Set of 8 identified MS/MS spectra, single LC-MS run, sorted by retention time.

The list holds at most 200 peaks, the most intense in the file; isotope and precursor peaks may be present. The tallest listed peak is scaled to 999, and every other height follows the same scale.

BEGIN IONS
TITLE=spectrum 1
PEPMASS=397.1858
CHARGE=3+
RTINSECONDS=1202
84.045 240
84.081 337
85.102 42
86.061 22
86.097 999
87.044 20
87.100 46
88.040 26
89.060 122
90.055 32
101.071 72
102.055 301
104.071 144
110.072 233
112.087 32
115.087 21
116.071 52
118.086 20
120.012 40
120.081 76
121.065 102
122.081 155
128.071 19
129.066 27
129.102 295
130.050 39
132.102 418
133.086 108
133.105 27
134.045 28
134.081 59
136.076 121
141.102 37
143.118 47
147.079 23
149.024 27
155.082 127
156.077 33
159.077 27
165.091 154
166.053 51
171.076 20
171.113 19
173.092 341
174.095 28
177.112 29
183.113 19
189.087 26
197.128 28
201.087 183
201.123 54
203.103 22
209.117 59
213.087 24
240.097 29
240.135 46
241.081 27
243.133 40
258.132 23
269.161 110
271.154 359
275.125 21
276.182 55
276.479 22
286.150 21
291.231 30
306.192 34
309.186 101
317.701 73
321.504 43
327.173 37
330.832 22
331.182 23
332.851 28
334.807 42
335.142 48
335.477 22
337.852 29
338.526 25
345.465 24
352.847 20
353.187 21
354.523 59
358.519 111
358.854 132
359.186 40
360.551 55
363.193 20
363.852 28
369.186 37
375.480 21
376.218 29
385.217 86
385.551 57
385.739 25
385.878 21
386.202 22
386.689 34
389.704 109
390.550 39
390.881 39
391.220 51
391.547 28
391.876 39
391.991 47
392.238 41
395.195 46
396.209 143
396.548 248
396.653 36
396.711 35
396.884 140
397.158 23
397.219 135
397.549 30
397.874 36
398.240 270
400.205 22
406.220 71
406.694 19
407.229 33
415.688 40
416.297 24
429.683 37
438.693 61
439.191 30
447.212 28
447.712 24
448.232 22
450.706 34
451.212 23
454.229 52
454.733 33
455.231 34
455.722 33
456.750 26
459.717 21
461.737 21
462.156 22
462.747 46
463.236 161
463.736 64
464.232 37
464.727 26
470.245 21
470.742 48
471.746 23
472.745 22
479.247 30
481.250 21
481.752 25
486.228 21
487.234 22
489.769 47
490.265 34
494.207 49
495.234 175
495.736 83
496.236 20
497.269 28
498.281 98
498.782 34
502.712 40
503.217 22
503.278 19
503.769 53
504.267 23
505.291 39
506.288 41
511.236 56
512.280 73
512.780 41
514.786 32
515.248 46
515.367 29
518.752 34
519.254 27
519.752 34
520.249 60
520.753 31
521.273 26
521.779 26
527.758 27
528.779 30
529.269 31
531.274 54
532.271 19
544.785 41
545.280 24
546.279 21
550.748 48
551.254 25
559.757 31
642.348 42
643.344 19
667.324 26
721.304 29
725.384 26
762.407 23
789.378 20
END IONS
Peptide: AEAEM[Oxidation]HVHHL (prob. 99%)
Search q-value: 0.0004; Order taken from the database: none
Peak annotations: imm E-H2O = 84.045, imm L/I = 86.097, imm L/I isotope = 87.100, imm E = 102.055, imm H = 110.072, y1 = 132.102, y1 isotope = 133.105, a2 = 173.092, a2 isotope = 174.095, b2 = 201.087, y2 = 269.161, y6++ = 395.195, y3 = 406.220, y7++ = 459.717, y8-CH4SO++ = 463.236, y8-CH4SO++ isotope = 463.736, y8-H2O++ = 486.228, y8++ = 495.234, y8++ isotope = 495.736, y8++ 2nd isotope = 496.236, y4 = 505.291, y9-CH4SO++ = 527.758, y9-H2O++ = 550.748, y9-H2O++ isotope = 551.254, y9++ = 559.757, y5 = 642.348, y6-CH4SO = 725.384, y6 = 789.378

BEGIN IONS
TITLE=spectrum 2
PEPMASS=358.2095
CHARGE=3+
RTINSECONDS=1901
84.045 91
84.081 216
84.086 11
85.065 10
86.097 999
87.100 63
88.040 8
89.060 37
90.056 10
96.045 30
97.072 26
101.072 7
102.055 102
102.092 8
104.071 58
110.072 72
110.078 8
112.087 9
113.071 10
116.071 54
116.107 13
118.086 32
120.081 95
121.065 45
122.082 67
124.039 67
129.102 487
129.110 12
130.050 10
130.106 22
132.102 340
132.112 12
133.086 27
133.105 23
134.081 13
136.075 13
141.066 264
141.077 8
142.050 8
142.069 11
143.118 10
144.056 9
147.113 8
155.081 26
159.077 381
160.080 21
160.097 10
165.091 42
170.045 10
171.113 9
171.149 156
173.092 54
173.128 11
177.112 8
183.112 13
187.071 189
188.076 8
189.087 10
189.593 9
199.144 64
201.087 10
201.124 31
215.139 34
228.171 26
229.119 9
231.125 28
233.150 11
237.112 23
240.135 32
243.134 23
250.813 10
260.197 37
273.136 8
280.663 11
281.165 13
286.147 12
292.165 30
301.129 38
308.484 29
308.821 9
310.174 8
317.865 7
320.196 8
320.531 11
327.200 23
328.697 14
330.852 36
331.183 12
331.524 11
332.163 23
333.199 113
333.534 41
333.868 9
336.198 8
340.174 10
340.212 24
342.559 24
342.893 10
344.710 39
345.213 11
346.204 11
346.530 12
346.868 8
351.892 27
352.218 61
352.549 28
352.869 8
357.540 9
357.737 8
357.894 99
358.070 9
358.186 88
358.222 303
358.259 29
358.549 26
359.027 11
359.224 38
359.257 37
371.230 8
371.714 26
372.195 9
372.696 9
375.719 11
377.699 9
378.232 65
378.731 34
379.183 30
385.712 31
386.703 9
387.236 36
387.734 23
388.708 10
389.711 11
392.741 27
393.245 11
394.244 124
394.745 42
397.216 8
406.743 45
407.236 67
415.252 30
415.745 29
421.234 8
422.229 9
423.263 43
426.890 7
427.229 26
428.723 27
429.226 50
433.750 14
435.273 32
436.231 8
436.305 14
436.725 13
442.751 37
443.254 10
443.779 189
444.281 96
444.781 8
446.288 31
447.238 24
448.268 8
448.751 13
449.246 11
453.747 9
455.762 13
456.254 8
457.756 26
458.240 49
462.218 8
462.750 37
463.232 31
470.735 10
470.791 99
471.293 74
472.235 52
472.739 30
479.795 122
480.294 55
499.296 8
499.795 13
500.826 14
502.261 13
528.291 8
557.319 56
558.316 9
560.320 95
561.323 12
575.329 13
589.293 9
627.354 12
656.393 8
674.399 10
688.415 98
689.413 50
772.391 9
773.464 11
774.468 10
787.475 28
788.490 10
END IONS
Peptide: GEVVKHYKI (prob. 99%)
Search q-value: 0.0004; Order taken from the database: G1-E2
Peak annotations: imm E-H2O = 84.045, imm K-NH3 = 84.081, imm L/I = 86.097, imm L/I isotope = 87.100, imm E = 102.055, imm H = 110.072, y1 = 132.102, y1 isotope = 133.105, imm Y = 136.075, a2 = 159.077, a2 isotope = 160.080, internal VV-CO = 171.149, b2 = 187.071, b2 isotope = 188.076, internal VV = 199.144, internal EV-CO = 201.124, internal VK = 228.171, internal EV = 229.119, y2 = 260.197, internal HY-CO = 273.136, y4++ = 280.663, internal YK = 292.165, internal HY = 301.129, y5-NH3++ = 336.198, y5++ = 344.710, y5++ isotope = 345.213, y6++ = 394.244, y6++ isotope = 394.745, y3 = 423.263, internal KHY = 429.226, y7++ = 443.779, y7++ isotope = 444.281, y7++ 2nd isotope = 444.781, b8-NH3++ = 462.750, y8-H2O++ = 499.296, internal VKHY = 528.291, internal KHYK = 557.319, y4 = 560.320, y4 isotope = 561.323, y5 = 688.415, y5 isotope = 689.413, y6 = 787.475

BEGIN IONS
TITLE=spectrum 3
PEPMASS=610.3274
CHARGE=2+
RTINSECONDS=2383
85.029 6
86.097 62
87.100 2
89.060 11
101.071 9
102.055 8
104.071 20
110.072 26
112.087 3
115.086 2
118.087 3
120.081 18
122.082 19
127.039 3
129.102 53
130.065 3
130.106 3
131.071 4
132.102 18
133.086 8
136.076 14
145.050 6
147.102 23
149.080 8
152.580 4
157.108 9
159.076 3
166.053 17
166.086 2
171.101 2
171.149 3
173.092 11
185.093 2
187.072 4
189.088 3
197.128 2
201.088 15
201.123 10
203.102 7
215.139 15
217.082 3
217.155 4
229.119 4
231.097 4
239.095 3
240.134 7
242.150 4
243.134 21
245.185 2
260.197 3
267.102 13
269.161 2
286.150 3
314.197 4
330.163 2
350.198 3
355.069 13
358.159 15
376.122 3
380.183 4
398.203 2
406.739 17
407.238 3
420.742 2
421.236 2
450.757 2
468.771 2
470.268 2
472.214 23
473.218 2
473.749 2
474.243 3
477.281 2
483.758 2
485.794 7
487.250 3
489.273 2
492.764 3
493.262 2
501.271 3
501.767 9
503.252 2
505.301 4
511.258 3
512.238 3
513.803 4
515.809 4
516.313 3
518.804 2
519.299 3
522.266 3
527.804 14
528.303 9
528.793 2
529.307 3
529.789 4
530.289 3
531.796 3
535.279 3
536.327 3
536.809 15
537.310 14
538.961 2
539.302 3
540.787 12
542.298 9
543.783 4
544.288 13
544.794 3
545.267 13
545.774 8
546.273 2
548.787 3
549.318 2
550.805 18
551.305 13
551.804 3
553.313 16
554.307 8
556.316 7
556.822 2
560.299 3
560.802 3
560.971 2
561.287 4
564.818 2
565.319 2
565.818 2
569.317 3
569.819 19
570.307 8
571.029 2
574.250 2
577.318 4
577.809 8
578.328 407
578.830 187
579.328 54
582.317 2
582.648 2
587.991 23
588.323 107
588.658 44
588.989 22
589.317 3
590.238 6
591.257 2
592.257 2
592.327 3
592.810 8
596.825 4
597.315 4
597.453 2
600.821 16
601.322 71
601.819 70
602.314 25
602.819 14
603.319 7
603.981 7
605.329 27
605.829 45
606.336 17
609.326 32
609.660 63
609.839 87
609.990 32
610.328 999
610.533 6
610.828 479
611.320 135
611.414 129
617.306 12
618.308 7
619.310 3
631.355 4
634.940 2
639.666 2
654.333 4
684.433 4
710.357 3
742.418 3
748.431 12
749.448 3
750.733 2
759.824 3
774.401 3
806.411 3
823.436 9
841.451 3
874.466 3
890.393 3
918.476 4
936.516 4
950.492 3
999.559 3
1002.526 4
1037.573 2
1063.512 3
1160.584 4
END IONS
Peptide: READRVILTM[Oxidation] (prob. 90%)
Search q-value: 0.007; Order taken from the database: R1-E2, A3-D4, R5-I7
Peak annotations: imm L/I = 86.097, imm L/I isotope = 87.100, imm E = 102.055, imm R-NH3 = 112.087, y1 = 166.053, y2-CH4SO = 203.102, y2 = 267.102, b2 = 286.150, y3 = 380.183, b7++ = 420.742, b8-NH3++ = 468.771, b4 = 472.214, b4 isotope = 473.218, b8++ = 477.281, b9-H2O++ = 518.804, b9++ = 527.804, b9++ isotope = 528.303, precursor-CH4SO++ = 578.328, precursor-CH4SO++ isotope = 578.830, precursor-CH4SO++ 2nd isotope = 579.328, precursor-H2O++ = 601.322, precursor-H2O++ isotope = 601.819, precursor++ = 610.328, precursor++ isotope = 610.828, b6-NH3 = 710.357, y6 = 748.431, b7-NH3 = 823.436, b8-NH3 = 936.516, b9-NH3 = 1037.573

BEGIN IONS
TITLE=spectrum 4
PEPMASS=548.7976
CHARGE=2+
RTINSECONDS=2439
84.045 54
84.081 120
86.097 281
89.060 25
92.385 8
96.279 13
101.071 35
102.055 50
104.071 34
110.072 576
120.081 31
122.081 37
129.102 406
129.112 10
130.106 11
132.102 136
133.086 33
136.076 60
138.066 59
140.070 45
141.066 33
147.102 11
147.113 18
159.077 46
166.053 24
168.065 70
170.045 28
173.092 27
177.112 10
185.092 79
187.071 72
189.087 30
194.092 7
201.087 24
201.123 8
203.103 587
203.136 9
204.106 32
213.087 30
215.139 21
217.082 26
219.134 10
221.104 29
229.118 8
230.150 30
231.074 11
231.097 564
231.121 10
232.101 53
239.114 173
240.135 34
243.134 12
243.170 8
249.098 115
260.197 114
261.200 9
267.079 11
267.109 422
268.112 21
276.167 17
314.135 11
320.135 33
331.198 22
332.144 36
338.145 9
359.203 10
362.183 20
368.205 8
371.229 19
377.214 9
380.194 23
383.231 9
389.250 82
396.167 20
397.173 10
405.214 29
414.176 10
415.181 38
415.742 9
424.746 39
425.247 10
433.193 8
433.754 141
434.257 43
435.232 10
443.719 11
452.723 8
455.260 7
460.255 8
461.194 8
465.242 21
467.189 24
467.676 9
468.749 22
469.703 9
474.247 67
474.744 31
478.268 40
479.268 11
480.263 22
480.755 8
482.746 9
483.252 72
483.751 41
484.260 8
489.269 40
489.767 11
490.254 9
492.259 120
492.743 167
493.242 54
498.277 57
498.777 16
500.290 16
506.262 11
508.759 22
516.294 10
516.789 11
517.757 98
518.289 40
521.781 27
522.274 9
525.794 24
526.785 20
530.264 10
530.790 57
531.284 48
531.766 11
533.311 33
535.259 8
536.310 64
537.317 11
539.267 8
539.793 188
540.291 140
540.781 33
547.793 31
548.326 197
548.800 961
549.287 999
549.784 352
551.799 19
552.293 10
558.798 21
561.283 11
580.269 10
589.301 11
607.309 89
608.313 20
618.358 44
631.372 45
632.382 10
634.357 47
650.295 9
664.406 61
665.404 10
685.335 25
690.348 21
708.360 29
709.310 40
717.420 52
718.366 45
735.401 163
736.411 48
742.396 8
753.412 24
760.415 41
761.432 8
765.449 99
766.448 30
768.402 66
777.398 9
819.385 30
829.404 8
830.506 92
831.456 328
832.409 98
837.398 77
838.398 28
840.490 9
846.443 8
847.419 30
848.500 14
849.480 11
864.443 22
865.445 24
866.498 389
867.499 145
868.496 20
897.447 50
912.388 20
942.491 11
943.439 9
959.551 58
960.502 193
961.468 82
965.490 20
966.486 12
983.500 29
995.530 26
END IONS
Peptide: TETTKFEKL (prob. 99%)
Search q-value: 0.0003; Order taken from the database: none
Peak annotations: imm E-H2O = 84.045, imm K-NH3 = 84.081, imm L/I = 86.097, imm E = 102.055, imm F = 120.081, y1 = 132.102, a2 = 203.103, a2 isotope = 204.106, b2-H2O = 213.087, b2 = 231.097, b2 isotope = 232.101, y2-NH3 = 243.170, y2 = 260.197, y2 isotope = 261.200, b3-H2O = 314.135, internal TTK = 331.198, b3 = 332.144, y3-H2O = 371.229, y6++ = 383.231, internal KFE = 405.214, b4-H2O = 415.181, y7-H2O++ = 424.746, y7-H2O++ isotope = 425.247, b4 = 433.193, y7++ = 433.754, y7++ isotope = 434.257, b8-H2O++ = 474.247, internal TTKF = 478.268, internal TTKF isotope = 479.268, b8++ = 483.252, b8++ isotope = 483.751, y8-H2O++ = 489.269, y8-H2O++ isotope = 489.767, y8++ = 498.277, y8++ isotope = 498.777, internal TKFE = 506.262, y4-H2O = 518.289, internal KFEK = 533.311, y4 = 536.310, y4 isotope = 537.317, precursor-H2O++ = 539.793, precursor-H2O++ isotope = 540.291, precursor++ = 548.800, b5 = 561.283, y5 = 664.406, y5 isotope = 665.404, b6-H2O = 690.348, b6 = 708.360, y6 = 765.449, y6 isotope = 766.448, b7-H2O = 819.385, b7 = 837.398, b7 isotope = 838.398, y7-H2O = 848.500, y7-NH3 = 849.480, y7 = 866.498, y7 isotope = 867.499, y7 2nd isotope = 868.496, b8 = 965.490, b8 isotope = 966.486, y8 = 995.530
Further peaks fit a co-eluting peptide: HEAEIETRI, 2+, precursor 549.28. Ions: b2 = 267.109, b3 = 338.145, y3 = 389.250, b4 = 467.189, b5 = 580.269, y6 = 760.415, y7 = 831.456, y8 = 960.502

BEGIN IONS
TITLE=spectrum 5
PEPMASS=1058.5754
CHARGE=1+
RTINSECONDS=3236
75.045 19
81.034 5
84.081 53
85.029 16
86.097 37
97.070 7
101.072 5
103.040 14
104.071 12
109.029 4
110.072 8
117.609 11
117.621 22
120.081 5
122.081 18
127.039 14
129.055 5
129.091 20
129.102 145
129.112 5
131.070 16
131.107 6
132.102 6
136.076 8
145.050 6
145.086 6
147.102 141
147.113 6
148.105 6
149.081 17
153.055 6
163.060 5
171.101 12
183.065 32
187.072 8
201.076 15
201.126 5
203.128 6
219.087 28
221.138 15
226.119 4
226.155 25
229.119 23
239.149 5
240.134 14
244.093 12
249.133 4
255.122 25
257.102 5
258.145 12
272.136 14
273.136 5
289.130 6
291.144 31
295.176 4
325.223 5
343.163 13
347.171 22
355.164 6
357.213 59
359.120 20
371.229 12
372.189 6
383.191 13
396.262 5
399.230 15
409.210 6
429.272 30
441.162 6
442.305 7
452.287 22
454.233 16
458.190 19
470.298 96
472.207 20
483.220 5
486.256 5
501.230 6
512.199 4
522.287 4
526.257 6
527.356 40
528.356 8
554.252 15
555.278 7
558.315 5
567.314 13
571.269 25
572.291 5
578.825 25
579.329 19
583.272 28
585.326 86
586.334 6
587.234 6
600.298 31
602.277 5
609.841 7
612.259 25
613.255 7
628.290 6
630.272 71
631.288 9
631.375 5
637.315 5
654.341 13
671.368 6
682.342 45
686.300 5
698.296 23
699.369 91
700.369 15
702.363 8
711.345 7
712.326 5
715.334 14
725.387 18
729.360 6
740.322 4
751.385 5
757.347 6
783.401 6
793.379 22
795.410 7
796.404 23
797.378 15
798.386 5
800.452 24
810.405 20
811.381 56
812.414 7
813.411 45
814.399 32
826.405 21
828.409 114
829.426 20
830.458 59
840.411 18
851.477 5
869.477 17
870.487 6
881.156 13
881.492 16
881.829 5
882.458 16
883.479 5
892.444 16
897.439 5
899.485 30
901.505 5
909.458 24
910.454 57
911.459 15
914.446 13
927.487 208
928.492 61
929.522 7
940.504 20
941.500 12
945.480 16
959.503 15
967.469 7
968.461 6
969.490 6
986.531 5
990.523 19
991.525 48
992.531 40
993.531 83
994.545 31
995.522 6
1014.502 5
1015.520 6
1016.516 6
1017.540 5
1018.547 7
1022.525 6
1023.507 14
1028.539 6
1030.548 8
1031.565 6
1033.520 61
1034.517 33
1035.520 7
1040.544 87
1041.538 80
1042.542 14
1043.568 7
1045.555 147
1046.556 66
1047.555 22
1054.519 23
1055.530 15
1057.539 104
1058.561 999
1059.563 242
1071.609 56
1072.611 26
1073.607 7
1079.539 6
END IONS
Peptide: VEKIDNEVL (prob. 99%)
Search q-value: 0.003; Order taken from the database: none
Peak annotations: imm K-NH3 = 84.081, imm L/I = 86.097, y1 = 132.102, a2 = 201.126, b2 = 229.119, internal IDN = 343.163, b3 = 357.213, internal DNE = 359.120, internal EKI = 371.229, a4 = 442.305, b4-H2O = 452.287, internal DNEV = 458.190, b4 = 470.298, internal IDNE = 472.207, internal EKID = 486.256, b5-H2O = 567.314, y5-H2O = 571.269, b5 = 585.326, b5 isotope = 586.334, b6-NH3 = 682.342, b6 = 699.369, b6 isotope = 700.369, y6 = 702.363, b7-H2O = 810.405, b7-NH3 = 811.381, b7 = 828.409, y7 = 830.458, a8 = 899.485, b8-H2O = 909.458, b8-NH3 = 910.454, b8-NH3 isotope = 911.459, b8 = 927.487, b8 isotope = 928.492, y8 = 959.503

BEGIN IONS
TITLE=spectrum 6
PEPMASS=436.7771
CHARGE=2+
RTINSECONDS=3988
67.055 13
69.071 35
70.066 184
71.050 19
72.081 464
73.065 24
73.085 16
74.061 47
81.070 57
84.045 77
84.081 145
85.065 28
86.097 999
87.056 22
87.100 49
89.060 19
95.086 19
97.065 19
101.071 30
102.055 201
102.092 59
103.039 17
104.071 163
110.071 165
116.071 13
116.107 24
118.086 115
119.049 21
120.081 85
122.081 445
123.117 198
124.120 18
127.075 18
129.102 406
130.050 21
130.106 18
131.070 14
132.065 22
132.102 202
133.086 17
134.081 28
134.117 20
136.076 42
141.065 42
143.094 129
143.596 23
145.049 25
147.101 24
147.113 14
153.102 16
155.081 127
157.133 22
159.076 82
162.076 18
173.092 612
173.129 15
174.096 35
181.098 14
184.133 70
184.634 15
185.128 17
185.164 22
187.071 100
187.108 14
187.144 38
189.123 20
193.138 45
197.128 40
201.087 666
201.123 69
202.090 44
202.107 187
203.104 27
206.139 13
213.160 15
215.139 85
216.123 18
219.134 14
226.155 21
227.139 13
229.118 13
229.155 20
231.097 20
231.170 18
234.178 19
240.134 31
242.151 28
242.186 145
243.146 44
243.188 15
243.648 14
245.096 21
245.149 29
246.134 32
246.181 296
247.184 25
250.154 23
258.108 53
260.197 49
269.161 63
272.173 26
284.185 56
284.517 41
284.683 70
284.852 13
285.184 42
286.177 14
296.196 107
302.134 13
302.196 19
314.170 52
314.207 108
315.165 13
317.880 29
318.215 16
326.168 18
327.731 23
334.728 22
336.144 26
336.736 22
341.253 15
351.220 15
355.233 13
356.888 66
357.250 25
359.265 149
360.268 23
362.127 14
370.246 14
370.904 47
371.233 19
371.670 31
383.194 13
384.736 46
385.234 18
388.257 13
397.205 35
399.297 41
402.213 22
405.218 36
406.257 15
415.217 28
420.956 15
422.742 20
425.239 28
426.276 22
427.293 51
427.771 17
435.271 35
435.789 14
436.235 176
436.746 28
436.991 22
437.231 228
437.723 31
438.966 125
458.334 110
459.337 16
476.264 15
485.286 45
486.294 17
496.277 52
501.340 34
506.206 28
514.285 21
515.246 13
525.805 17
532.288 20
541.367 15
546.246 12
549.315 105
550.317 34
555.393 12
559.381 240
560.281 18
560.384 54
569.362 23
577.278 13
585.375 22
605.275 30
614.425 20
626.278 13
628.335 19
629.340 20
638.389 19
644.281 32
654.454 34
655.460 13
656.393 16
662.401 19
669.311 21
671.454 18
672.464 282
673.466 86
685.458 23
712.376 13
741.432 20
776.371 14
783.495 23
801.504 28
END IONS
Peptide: AELTVIKV (prob. 99%)
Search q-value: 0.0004; Order taken from the database: none
Peak annotations: imm V = 72.081, imm V isotope = 73.085, imm T = 74.061, imm E-H2O = 84.045, imm K-NH3 = 84.081, imm L/I = 86.097, imm L/I isotope = 87.100, imm E = 102.055, y1 = 118.086, a2 = 173.092, internal TV-CO = 173.129, a2 isotope = 174.096, internal VI-CO = 185.164, internal LT-CO = 187.144, internal LT-H2O = 197.128, b2 = 201.087, internal TV = 201.123, b2 isotope = 202.090, internal VI = 213.160, internal LT = 215.139, y2-NH3 = 229.155, internal IK = 242.186, internal IK isotope = 243.188, y2 = 246.181, y2 isotope = 247.184, a3 = 286.177, internal LTV-H2O = 296.196, b3 = 314.170, internal LTV = 314.207, y6-H2O++ = 327.731, y6++ = 336.736, y3-H2O = 341.253, y3 = 359.265, y3 isotope = 360.268, b4-H2O = 397.205, b4 = 415.217, internal LTVI = 427.293, precursor-H2O++ = 427.771, y4 = 458.334, y4 isotope = 459.337, a5 = 486.294, b5-H2O = 496.277, b5 = 514.285, y5-H2O = 541.367, y5 = 559.381, y5 isotope = 560.384, y6-H2O = 654.454, y6-H2O isotope = 655.460, y6 = 672.464, y6 isotope = 673.466, y7-H2O = 783.495, y7 = 801.504

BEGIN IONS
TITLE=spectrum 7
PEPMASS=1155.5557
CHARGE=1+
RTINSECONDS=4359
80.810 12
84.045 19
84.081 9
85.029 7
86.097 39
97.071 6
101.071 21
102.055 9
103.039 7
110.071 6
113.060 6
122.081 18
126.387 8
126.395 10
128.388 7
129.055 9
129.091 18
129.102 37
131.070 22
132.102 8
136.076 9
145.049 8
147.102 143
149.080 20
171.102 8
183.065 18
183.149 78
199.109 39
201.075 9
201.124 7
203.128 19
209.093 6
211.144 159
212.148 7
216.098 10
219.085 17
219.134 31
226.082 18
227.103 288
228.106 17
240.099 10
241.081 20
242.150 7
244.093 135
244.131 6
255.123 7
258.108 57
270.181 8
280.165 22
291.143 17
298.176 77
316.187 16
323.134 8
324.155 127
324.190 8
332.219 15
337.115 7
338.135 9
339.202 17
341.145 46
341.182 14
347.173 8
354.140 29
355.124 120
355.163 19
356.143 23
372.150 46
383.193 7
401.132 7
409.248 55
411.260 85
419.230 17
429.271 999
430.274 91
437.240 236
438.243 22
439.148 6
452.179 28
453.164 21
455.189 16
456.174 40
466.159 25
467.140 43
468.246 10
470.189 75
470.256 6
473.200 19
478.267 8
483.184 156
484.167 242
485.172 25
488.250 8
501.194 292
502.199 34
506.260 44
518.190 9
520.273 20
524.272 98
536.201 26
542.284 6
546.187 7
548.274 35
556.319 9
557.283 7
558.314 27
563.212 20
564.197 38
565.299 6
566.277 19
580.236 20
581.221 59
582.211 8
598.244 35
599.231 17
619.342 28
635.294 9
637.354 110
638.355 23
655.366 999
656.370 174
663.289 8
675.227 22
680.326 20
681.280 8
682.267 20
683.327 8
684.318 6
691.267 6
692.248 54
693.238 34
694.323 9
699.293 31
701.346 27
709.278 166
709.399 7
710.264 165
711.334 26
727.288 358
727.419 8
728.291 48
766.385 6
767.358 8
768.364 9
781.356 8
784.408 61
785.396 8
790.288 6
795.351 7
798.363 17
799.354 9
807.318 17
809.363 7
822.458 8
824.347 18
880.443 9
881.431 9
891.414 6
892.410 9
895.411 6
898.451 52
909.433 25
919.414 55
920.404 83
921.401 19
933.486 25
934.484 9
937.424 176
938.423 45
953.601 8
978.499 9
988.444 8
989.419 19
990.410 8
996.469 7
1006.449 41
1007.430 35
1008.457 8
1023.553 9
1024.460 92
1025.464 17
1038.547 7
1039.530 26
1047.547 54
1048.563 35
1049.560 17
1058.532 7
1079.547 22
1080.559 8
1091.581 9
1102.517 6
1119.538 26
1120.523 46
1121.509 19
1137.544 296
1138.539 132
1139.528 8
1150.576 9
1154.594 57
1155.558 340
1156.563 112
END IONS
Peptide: QENEPEPLSL (prob. 99%)
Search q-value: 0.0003; Order taken from the database: Q1-E2
Peak annotations: imm E-H2O = 84.045, imm L/I = 86.097, a1 = 101.071, imm E = 102.055, y1 = 132.102, internal PL-CO = 183.149, internal EP-CO = 199.109, y2-H2O = 201.124, internal EP-H2O = 209.093, internal PL = 211.144, internal PL isotope = 212.148, internal EN-CO = 216.098, y2 = 219.134, internal EN-H2O = 226.082, internal EP = 227.103, internal EP isotope = 228.106, internal EN = 244.093, b2 = 258.108, internal PLS-H2O = 280.165, internal PLS = 298.176, internal NEP-H2O = 323.134, internal PEP = 324.155, y3 = 332.219, internal EPE-H2O = 338.135, internal NEP = 341.145, internal EPE = 356.143, b3 = 372.150, y4-H2O = 411.260, y4 = 429.271, y4 isotope = 430.274, internal PEPL = 437.240, internal PEPL isotope = 438.243, internal ENEP = 470.189, a4 = 473.200, b4 = 501.194, b4 isotope = 502.199, internal PEPLS = 524.272, y5 = 558.314, b5-H2O = 580.236, b5-NH3 = 581.221, b5 = 598.244, y6-H2O = 637.354, y6-H2O isotope = 638.355, y6 = 655.366, y6 isotope = 656.370, a6 = 699.293, b6-H2O = 709.278, b6-NH3 = 710.264, b6 = 727.288, b6 isotope = 728.291, y7 = 784.408, b7-NH3 = 807.318, b7 = 824.347, y8-H2O = 880.443, y8-NH3 = 881.431, y8 = 898.451, a8 = 909.433, b8-H2O = 919.414, b8-NH3 = 920.404, b8-NH3 isotope = 921.401, b8 = 937.424, b8 isotope = 938.423, a9 = 996.469, b9-H2O = 1006.449, b9-NH3 = 1007.430, b9 = 1024.460, b9 isotope = 1025.464, precursor-H2O = 1137.544, precursor-H2O isotope = 1138.539, precursor = 1155.558, precursor isotope = 1156.563

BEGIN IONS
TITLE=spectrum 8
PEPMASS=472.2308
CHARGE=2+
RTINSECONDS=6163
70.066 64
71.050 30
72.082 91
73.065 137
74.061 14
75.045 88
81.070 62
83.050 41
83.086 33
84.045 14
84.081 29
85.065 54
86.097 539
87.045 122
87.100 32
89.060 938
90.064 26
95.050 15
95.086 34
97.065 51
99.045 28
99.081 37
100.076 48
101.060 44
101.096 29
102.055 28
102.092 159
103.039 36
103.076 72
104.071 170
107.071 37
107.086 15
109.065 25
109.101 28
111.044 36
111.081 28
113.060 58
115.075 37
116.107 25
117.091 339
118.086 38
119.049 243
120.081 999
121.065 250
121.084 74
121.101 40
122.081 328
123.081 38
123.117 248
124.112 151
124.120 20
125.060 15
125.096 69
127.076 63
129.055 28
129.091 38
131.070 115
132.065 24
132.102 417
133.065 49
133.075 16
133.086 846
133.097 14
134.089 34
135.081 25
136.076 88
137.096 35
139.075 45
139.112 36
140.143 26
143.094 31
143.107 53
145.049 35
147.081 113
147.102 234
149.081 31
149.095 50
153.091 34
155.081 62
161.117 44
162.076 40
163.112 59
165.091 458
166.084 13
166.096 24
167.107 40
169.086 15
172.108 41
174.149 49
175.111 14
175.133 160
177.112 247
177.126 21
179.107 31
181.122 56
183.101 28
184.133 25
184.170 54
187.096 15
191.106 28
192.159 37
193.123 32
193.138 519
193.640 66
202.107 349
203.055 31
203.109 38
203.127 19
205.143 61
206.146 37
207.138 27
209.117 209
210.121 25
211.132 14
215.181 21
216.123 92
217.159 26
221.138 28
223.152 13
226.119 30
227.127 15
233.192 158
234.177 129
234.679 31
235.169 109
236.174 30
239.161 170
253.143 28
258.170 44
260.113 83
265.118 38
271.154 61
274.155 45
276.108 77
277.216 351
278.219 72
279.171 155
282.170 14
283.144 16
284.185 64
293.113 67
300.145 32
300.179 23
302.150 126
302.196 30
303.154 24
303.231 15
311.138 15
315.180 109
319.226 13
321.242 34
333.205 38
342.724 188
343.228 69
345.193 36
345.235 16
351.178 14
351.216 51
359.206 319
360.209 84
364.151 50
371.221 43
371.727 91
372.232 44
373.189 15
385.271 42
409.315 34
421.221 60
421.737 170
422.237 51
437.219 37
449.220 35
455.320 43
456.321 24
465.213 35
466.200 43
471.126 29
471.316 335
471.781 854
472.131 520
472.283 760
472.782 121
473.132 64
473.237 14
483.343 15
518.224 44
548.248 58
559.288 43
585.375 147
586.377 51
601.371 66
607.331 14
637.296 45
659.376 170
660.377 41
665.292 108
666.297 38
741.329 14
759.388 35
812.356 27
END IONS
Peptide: YEAPGFFL (prob. 95%)
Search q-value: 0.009; Order taken from the database: Y1-E2, P4-G5
Peak annotations: imm P = 70.066, imm E-H2O = 84.045, imm L/I = 86.097, imm L/I isotope = 87.100, imm E = 102.055, imm F = 120.081, imm F isotope = 121.084, y1 = 132.102, imm Y = 136.076, a2 = 265.118, y2 = 279.171, b2 = 293.113, b3 = 364.151, b5 = 518.224, a6 = 637.296, b6 = 665.292, b6 isotope = 666.297, b7 = 812.356

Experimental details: In terms of species, the sample is from Homo sapiens. Sample details: strain: HMy2.C1R transfected with HLA-B*40:02; material: B lymphoblastoid cells; extract: HLA class I-bound peptides (W6/32 immunoaffinity, acid elution). The peptides were not produced by a protease digestion step. For these measurements the instrument was Q Exactive and fragmentation was done by HCD.